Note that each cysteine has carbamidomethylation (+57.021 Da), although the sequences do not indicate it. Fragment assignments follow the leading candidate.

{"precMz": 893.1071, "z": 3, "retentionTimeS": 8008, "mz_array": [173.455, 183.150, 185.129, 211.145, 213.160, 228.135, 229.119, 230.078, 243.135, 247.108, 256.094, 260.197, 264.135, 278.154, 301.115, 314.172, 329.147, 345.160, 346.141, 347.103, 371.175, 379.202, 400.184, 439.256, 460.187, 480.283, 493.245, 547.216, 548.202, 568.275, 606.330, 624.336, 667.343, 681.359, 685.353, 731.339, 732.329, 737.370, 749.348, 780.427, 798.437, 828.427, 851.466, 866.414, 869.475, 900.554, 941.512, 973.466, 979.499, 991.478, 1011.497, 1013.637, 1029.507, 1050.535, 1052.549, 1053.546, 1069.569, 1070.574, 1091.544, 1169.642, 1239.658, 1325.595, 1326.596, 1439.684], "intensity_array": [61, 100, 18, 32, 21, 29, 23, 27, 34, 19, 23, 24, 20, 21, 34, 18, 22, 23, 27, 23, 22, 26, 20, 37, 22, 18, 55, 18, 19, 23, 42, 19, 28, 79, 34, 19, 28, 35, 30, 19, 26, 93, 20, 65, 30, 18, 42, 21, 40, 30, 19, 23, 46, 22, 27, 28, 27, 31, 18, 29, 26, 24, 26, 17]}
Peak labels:
- y(2), 278.154
- y(3), 379.202
- y(4), 493.245
- y(5), 606.330
- y(6), 737.370
- y(7), 866.414
- y(8), 979.499
- y(9), 1050.535
- y(11), 1325.595
- b(8), 685.353
- b(9), 798.437
- b(10), 869.475
- b(11), 1029.507
- b(7)-H2O, 568.275
- b(8)-H2O, 667.343
- b(9)-H2O, 780.427
- b(10)-H2O, 851.466
- b(11)-H2O, 1011.497
- internal-GAV, 228.135
- internal-AIE, 314.172
- internal-LAC, 345.160
- internal-DCA, 347.103
- internal-CPI, 371.175
- internal-PIID, 439.256
- internal-IDCA, 460.187
- y(11) isotope, 1326.596
Best hit: LGEGTGAVLACPIIDCAIEMINTMK (very strong)
Molecular formula: C113H193N29O37S4 | Error: -0.0 ppm | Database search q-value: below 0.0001 | Species: Fusobacterium nucleatum

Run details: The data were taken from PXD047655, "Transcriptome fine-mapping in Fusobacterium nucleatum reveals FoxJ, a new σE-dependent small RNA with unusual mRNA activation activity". The analysed material came from Fusobacterium nucleatum subsp. nucleatum ATCC 23726. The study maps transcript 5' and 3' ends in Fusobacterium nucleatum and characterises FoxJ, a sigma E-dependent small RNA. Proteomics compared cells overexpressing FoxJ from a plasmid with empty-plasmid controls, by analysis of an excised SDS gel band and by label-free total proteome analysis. Sample details: strain: ATCC 23726; material: cells; genome: NZ_CP028109.1. The digestion used trypsin. The spectra come from Orbitrap Fusion, and fragmentation was by HCD.